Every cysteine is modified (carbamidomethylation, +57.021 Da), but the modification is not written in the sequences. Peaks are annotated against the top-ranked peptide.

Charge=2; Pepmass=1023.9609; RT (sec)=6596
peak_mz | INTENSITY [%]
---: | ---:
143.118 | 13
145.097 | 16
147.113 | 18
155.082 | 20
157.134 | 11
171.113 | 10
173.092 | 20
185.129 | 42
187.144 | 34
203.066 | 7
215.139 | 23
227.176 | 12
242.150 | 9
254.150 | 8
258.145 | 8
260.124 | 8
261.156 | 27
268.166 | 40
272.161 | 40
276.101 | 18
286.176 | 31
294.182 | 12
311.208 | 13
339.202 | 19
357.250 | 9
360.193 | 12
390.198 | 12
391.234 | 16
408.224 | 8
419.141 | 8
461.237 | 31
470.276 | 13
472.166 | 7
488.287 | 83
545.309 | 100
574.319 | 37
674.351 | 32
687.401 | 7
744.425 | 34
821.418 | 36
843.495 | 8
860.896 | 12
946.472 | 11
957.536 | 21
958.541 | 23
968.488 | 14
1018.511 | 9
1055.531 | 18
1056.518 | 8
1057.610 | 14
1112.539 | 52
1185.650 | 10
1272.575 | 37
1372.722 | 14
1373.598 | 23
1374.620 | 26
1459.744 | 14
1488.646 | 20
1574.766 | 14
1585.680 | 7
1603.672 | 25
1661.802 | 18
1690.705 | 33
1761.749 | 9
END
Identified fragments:
  147.113 y1 +K
  294.182 y2 +F
  391.234 y3 +P
  488.287 y4 +P
  545.309 y5 +G
  674.351 y6 +E
  821.418 y7 +F
  968.488 y8 +F
  1112.539 y10 +GS
  1272.575 y11 +C
  1488.646 y13 +DT
  1603.672 y14 +D
  1690.705 y15 +S
  1761.749 y16 +A
  185.129 b2 +LA
  286.176 b3 +T
  470.276 y4-18
  268.166 b3-18
  339.202 b4-18
  157.134 a2
  145.097 internal AT-28
  155.082 internal GP
  173.092 internal AT
  203.066 internal SD
  260.124 internal TAS
  419.141 internal SDDT
Ranking:
- LATASDDTCGSFFEGPPFK, 0.99
PTMs: only the fixed ones; Formula: C91H131N21O31S; Calculated monoisotopic mass: 2045.9041 Da; Mass error: +1.6 ppm; Matched intensity: 54%; Taxon: Dicentrarchus labrax; Residues whose order the peaks leave open: L1-A2, D7-T8, G10-S11
Probable co-eluting peptide: TLGLSDSGEEVNVGILAEGGK/2 at m/z 1023.02, with b2 215.139, y3 261.156, b3 272.161, y4 390.198, y5 461.237, y6 574.319, y7 687.401, y8 744.425, y9 843.495, y10 957.536, y12 1185.650

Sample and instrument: Derived from Dicentrarchus labrax. Peptides were generated by digestion with trypsin. Data acquired on Q Exactive.